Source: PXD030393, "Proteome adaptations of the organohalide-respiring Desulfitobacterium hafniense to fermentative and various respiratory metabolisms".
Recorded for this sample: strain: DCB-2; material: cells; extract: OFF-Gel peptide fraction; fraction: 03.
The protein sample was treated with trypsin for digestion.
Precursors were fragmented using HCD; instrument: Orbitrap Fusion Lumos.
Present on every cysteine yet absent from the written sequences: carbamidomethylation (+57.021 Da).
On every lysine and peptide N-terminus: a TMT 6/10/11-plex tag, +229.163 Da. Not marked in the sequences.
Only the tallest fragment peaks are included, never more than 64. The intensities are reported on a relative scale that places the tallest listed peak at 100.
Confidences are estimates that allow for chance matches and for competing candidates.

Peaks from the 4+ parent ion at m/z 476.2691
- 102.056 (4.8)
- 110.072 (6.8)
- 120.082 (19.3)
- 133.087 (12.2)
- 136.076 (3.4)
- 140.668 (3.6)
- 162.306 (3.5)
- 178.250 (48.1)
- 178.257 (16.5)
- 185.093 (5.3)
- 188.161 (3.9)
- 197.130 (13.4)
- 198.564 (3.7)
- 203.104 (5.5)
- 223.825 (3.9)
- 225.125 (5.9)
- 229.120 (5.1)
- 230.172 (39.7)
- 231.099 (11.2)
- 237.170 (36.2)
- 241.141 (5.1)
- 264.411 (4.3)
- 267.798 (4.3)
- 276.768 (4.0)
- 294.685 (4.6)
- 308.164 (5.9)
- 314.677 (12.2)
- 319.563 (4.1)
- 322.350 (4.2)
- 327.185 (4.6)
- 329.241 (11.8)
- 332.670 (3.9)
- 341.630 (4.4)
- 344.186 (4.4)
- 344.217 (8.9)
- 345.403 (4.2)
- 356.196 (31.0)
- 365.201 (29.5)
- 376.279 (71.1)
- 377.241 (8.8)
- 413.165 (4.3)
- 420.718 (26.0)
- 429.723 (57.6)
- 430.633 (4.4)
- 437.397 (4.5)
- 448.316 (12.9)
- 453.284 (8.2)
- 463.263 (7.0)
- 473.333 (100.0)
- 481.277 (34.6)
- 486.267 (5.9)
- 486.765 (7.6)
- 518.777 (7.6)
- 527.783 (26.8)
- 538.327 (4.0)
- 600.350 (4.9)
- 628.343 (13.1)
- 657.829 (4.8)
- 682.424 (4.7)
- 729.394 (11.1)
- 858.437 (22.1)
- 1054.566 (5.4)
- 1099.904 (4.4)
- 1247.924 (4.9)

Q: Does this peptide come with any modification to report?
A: None.

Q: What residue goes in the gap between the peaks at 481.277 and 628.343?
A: The spacing comes out at 147.066. That corresponds to phenylalanine (F), residue mass 147.068.

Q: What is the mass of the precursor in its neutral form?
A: Neutral mass = 4 × (m/z − 1.00728) = 1901.047 Da.

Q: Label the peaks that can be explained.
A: 473.33 = y2 | 376.28 = y1 | 429.72 = b5++ | 230.17 = whole tag | 237.17 = y2++ | 481.28 = b2 | 356.20 = b4-H2O++ | 365.20 = b4++ | 527.78 = b7-H2O++ | 420.72 = b5-H2O++ | 858.44 = b5 | 120.08 = imm(F) | 628.34 = b3 | 314.68 = b3++ | 231.10 = int TE | 729.39 = b4 | 344.22 = b1 | 453.28 = a2 | 463.26 = b2-H2O | 110.07 = imm(H) | 486.27 = b6++ | 203.10 = int TE-CO | 1054.57 = b7-H2O | 229.12 = int ID | 241.14 = b2++ | 600.35 = a3 | 102.06 = imm(E) | 294.69 = y3++ | 344.19 = int TEL

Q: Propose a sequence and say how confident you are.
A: NHFTELTEIDPK
Certainty: confident
Alternative assignments: none